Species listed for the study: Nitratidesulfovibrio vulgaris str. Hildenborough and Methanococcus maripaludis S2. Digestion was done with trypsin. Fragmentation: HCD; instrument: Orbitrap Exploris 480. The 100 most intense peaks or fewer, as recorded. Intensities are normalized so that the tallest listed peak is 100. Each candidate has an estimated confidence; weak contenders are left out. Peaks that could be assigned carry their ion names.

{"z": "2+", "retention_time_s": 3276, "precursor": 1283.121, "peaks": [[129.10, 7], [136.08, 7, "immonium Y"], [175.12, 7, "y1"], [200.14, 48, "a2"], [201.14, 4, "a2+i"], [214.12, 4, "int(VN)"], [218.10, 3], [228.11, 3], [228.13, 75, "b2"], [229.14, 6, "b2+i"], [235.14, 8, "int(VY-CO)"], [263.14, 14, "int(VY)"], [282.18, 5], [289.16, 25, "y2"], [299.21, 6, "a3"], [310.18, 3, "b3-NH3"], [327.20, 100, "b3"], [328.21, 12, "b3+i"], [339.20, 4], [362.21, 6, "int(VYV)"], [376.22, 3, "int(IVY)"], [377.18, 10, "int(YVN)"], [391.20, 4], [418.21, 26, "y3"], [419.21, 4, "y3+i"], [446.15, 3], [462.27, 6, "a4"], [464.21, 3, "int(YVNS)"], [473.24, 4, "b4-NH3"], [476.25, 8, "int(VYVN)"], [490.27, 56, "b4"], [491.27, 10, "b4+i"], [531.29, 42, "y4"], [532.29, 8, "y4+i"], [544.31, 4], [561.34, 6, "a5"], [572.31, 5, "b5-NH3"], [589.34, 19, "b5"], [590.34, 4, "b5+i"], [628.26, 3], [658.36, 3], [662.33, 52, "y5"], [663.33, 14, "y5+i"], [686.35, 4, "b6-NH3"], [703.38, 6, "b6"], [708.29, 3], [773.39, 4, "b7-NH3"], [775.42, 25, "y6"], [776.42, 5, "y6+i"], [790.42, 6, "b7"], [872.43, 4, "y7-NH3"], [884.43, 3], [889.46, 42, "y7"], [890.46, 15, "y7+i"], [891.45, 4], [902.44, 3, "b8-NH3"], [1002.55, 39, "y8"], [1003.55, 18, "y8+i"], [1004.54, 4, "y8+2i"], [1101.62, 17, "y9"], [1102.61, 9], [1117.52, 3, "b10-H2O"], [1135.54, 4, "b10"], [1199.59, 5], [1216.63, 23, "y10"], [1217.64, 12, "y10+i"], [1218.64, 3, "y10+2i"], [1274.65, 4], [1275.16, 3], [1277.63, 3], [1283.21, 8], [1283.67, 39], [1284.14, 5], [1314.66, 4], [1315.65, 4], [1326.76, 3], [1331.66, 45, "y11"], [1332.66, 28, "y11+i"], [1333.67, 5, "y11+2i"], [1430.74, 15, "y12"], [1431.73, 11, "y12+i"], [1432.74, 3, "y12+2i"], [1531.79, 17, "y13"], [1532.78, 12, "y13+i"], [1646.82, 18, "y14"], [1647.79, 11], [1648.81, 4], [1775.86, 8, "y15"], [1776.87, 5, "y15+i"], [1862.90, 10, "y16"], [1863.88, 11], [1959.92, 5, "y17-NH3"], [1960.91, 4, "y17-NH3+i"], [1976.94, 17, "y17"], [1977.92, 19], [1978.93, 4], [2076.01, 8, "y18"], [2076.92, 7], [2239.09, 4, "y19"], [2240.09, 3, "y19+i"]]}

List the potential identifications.
NIVYVNSEDTVDDVLNLMLENR 0.90